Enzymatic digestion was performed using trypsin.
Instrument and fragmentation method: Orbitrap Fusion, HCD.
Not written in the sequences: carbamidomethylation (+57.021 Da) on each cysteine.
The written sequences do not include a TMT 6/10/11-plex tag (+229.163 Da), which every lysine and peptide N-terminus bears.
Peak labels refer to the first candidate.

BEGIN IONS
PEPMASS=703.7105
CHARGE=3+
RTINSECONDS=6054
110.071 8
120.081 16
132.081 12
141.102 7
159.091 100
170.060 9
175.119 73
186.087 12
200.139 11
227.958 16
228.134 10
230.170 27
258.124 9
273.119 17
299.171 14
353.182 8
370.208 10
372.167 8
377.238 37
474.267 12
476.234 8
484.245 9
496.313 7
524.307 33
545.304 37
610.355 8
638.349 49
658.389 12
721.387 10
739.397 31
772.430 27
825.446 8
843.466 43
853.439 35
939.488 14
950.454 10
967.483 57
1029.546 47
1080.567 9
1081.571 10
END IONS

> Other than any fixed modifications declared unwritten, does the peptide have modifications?
Negative.

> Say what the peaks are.
y1 +R at 175.119; y4 +AID at 474.267; y5 +A at 545.304; y6 +L at 658.389; y7 +N at 772.430; y8 +A at 843.466; y9 +W at 1029.546; b1 +F at 377.238; b2 +F at 524.307; b3 +N at 638.349; b4 +T at 739.397; b5 +N at 853.439; b6 +N at 967.483; b7 +I at 1080.567; y2-NH3 at 273.119; b4-H2O at 721.387; b6-NH3 at 950.454; a2 at 496.313; a3 at 610.355; a5 at 825.446; a6 at 939.488; int. AN at 186.087; int. NI-CO at 200.139; int. NI at 228.134; int. WA at 258.124; int. ANL at 299.171; int. ANLA at 370.208; int. WAN at 372.167; immonium F at 120.081; immonium W at 159.091; cleaved tag at 230.170; b7 isotope at 1081.571

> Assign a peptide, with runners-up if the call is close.
1. FFNTNNIWANLAAIDR, 99%

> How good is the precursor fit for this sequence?
theoretical_mz=703.7075; error=+4.3 ppm.